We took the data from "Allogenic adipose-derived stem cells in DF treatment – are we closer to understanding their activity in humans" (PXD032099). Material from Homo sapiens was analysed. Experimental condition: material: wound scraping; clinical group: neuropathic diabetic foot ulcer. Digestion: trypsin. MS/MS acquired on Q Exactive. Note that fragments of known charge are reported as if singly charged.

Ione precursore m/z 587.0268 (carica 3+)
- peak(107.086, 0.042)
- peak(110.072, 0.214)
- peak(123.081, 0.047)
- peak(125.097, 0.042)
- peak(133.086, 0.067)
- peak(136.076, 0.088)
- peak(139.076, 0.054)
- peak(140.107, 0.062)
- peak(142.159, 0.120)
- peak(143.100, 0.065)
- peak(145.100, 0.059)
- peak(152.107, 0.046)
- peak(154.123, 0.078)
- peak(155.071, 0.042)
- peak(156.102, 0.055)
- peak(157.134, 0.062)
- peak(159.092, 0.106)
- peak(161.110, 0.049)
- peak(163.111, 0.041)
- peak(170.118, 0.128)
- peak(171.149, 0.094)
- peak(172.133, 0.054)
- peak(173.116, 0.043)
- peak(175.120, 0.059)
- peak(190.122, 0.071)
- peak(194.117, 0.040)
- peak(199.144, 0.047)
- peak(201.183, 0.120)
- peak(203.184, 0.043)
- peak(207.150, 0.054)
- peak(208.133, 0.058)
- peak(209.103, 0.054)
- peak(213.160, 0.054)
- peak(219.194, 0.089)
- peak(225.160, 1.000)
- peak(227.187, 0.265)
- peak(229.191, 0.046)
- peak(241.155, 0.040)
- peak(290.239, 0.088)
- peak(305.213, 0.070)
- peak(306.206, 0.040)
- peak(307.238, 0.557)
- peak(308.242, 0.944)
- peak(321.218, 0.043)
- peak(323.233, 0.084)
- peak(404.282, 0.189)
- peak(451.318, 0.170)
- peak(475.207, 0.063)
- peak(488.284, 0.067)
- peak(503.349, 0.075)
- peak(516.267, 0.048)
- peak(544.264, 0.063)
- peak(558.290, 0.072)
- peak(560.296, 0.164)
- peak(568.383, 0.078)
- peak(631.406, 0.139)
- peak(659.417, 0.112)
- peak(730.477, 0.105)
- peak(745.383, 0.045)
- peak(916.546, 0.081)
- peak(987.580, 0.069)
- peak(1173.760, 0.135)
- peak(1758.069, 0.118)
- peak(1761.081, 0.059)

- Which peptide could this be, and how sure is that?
  1. [+304.2054]-VVAGVAN[+0.9840]ALAHK[+304.2054] (95%)

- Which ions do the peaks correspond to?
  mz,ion
110.072,H immonium
404.282,b1
451.318,y1
631.406,b4
659.417,y3
730.477,b5
916.546,b7
503.349,b2
305.213,intact tag
987.580,b8

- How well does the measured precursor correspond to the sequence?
  Using the theoretical m/z of 587.0277, one obtains an error of -1.6 ppm.

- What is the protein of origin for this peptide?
  Hemoglobin subunit delta (HBD, P02042), residues 134 to 145; the same sequence is also encoded elsewhere (other genes: 1).

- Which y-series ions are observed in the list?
  y1 and y3.

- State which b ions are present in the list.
  b1, b2, b4, b5, b7 and b8.